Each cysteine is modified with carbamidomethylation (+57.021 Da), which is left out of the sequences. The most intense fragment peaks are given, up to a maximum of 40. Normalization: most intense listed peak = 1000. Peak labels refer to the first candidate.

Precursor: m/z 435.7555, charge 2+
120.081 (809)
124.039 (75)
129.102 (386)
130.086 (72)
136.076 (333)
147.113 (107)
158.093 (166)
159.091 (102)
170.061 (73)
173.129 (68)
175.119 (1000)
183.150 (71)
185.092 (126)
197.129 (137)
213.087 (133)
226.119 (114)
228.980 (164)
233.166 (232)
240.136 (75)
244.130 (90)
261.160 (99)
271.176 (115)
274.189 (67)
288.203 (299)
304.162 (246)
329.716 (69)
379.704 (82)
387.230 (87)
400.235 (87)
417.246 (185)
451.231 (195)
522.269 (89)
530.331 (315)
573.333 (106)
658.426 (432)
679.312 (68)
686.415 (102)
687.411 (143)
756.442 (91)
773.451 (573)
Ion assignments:
- 158.093: y1-NH3
- 175.119: y1
- 185.092: a2
- 213.087: b2
- 244.130: internal DK
- 271.176: y2-NH3
- 288.203: y2
- 329.716: y5(2+)
- 387.230: y6(2+)
- 417.246: y3
- 530.331: y4
- 658.426: y5
- 773.451: y6
Leading candidate: PDKIEIR [confident, 99%]
Modifications: none | Molecular formula: C38H67N11O12 | Monoisotopic mass: 869.4971 Da | Precursor mass error: -0.7 ppm | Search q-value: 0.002 | Specificity: one end was not made by the enzyme

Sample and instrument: Sample details: organism: Metallosphaera javensis; material: whole cells; treatment: none (host monoculture). The sample was digested using trypsin. Mass spectrometer: Orbitrap Exploris 480. Fragmentation method: HCD.